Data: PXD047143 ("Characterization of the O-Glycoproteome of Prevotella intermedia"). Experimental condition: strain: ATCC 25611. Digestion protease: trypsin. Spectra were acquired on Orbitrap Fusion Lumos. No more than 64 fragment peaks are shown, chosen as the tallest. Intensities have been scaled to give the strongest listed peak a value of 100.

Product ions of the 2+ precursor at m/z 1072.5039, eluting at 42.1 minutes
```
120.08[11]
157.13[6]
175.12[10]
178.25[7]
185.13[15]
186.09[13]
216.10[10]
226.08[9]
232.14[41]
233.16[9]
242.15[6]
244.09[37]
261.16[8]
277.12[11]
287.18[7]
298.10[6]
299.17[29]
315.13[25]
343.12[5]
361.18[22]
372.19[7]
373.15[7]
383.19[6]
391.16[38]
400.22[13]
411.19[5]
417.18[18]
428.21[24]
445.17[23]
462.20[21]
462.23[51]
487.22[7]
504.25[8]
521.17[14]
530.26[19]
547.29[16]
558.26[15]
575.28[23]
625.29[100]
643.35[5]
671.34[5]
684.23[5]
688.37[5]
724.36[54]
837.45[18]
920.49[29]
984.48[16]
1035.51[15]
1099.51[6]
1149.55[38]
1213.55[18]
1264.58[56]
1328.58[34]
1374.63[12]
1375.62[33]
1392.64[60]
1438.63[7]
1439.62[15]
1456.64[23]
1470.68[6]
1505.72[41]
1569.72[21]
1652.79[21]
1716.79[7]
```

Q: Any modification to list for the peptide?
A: Yes. On the peptide: oxidation on M11.

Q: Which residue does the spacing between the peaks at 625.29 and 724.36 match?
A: Observed difference: 99.07. Matching residue: valine (V). Residue mass: 99.07.

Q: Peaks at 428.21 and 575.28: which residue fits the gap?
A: The gap equals 147.07 and corresponds to phenylalanine (F), which has a residue mass of 147.07.

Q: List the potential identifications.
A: IANEFLQDNDM[+15.9949]IVYTEGR
Posterior probability: 0.99

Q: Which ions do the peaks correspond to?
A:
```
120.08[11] imm. F
157.13[6] a(2)+
175.12[10] y(1)+
178.25[7] ?
185.13[15] b(2)+
186.09[13] int AN
216.10[10] int NE-CO
226.08[9] int NE-H2O
232.14[41] y(2)+
233.16[9] int FL-CO
242.15[6] int LQ
244.09[37] int NE
261.16[8] int FL
277.12[11] int EF
287.18[7] ?
298.10[6] ?
299.17[29] b(3)+
315.13[25] int ANE
343.12[5] ?
361.18[22] y(3)+
372.19[7] ?
373.15[7] int NEF-H2O
383.19[6] ?
391.16[38] int NEF
400.22[13] a(4)+
411.19[5] b(4)-NH3+
417.18[18] ?
428.21[24] b(4)+
445.17[23] ?
462.20[21] int ANEF
462.23[51] y(4)+
487.22[7] ?
504.25[8] int NEFL
521.17[14] ?
530.26[19] ?
547.29[16] a(5)+
558.26[15] b(5)-NH3+
575.28[23] b(5)+
625.29[100] y(5)+
643.35[5] ?
671.34[5] b(6)-NH3+
684.23[5] ?
688.37[5] b(6)+
724.36[54] y(6)+
837.45[18] y(7)+
920.49[29] y(8)-CH4SO+
984.48[16] y(8)+
1035.51[15] y(9)-CH4SO+
1099.51[6] y(9)+
1149.55[38] y(10)-CH4SO+
1213.55[18] y(10)+
1264.58[56] y(11)-CH4SO+
1328.58[34] y(11)+
1374.63[12] ?
1375.62[33] ?
1392.64[60] y(12)-CH4SO+
1438.63[7] y(12)-H2O+
1439.62[15] y(12)-NH3+
1456.64[23] y(12)+
1470.68[6] ?
1505.72[41] y(13)-CH4SO+
1569.72[21] y(13)+
1652.79[21] y(14)-CH4SO+
1716.79[7] y(14)+
```

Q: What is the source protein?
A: Peptidase S41 (CTM62_05900, A0A2D3L6Z6), residues 242 to 259; the same sequence is also encoded elsewhere (other genes: 11).

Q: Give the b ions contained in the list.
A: b2, b3, b4, b5 and b6.